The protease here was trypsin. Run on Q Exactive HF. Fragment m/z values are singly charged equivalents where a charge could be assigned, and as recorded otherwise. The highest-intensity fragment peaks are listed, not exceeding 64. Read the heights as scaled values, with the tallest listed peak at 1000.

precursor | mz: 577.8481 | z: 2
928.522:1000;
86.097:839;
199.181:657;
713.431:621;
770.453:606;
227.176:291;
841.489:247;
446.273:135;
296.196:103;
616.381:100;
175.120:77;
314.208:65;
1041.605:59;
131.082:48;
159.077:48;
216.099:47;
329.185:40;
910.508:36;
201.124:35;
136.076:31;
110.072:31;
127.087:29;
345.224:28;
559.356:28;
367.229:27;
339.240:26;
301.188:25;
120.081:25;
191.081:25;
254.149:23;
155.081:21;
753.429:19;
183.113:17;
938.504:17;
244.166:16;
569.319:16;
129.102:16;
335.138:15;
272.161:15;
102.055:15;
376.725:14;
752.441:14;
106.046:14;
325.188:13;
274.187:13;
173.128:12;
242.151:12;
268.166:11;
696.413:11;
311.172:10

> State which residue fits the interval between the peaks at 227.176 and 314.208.
Taking the difference yields 87.032, in agreement with serine (S), residue mass 87.032.

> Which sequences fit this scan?
LLSAGPGLTAVR
Confidence: firm

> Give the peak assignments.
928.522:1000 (y10);
86.097:839 (Imm-L/I);
199.181:657 (a2);
713.431:621 (y7);
770.453:606 (y8);
227.176:291 (b2);
841.489:247 (y9);
446.273:135 (y4);
296.196:103 (b3-18);
616.381:100 (y6);
175.120:77 (y1);
314.208:65 (b3);
1041.605:59 (y11);
131.082:48 (internal-SA-28);
159.077:48 (internal-SA);
216.099:47 (internal-SAG);
329.185:40 (internal-LSAG);
910.508:36 (y10-18);
201.124:35 (internal-LS);
136.076:31 (n/a);
110.072:31 (n/a);
127.087:29 (internal-GP-28);
345.224:28 (y3);
559.356:28 (y5);
367.229:27 (n/a);
339.240:26 (n/a);
301.188:25 (n/a);
120.081:25 (n/a);
191.081:25 (n/a);
254.149:23 (internal-LSA-18);
155.081:21 (internal-GP);
753.429:19 (y8-17);
183.113:17 (internal-LS-18);
938.504:17 (n/a);
244.166:16 (n/a);
569.319:16 (n/a);
129.102:16 (n/a);
335.138:15 (n/a);
272.161:15 (internal-LSA);
102.055:15 (n/a);
376.725:14 (y8-18^2);
752.441:14 (y8-18);
106.046:14 (n/a);
325.188:13 (internal-GPGL);
274.187:13 (y2);
173.128:12 (internal-LS-28);
242.151:12 (n/a);
268.166:11 (internal-PGL);
696.413:11 (n/a);
311.172:10 (n/a)

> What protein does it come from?
Glucose-6-phosphate dehydrogenase subunit (SRIMR7_31465, A0ABY3Z8Q1), residues 230 to 241.

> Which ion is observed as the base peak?
For m/z 928.522, the assignment is y10: the last 10 residues (SAGPGLTAVR), charge 1+.

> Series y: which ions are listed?
y1, y2, y3, y4, y5, y6, y7, y8, y9, y10 and y11.

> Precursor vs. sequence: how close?
The m/z calculates to 577.8482, so the error is -0.2 ppm.